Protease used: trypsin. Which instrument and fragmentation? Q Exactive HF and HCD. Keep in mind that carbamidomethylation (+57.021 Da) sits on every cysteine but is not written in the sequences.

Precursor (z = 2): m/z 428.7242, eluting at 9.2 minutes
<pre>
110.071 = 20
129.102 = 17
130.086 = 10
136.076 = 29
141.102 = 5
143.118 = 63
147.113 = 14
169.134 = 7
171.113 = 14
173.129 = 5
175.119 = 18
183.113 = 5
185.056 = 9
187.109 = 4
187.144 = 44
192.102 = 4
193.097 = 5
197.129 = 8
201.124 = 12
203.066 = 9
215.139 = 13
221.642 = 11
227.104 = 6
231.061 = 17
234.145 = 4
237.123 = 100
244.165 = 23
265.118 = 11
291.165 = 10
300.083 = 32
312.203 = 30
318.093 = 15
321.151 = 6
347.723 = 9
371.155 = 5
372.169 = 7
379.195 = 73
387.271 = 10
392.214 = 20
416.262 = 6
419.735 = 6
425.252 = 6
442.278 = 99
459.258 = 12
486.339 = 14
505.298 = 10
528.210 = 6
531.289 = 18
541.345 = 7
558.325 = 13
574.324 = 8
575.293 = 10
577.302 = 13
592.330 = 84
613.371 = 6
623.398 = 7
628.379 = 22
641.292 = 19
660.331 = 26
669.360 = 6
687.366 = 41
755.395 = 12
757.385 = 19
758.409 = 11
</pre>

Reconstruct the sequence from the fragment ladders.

For the precursor at m/z 428.7242 in charge state 2+, the neutral mass is 855.434 Da.

y ladder from the C-terminus, baseline water + proton = 19.018:
y1 147.113: +128.095 = K
y2 234.145: +87.032 = S
y3 291.165: +57.020 = G
y4 392.214: +101.049 = T
y5 505.298: +113.084 = L/I
y6 592.330: +87.032 = S
y7 755.395: +163.065 = Y
What is left from the last y ion to MH+: 101.05 = T

The matching peptide is TYSLTGSK; 855.434 Da is its calculated mass. Telling L from I takes more than these masses.

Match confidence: 99%
Peak annotations:
129.102	y1-H2O
130.086	y1-NH3
136.076	immonium Y
147.113	y1
234.145	y2
237.123	a2
265.118	b2
291.165	y3
392.214	y4
505.298	y5
574.324	y6-H2O
592.330	y6
755.395	y7
Likely also present: VPEDLAGR (2+), giving y1 175.119, b2 197.129, y4 416.262, y5 531.289, y6 660.331, y7 757.385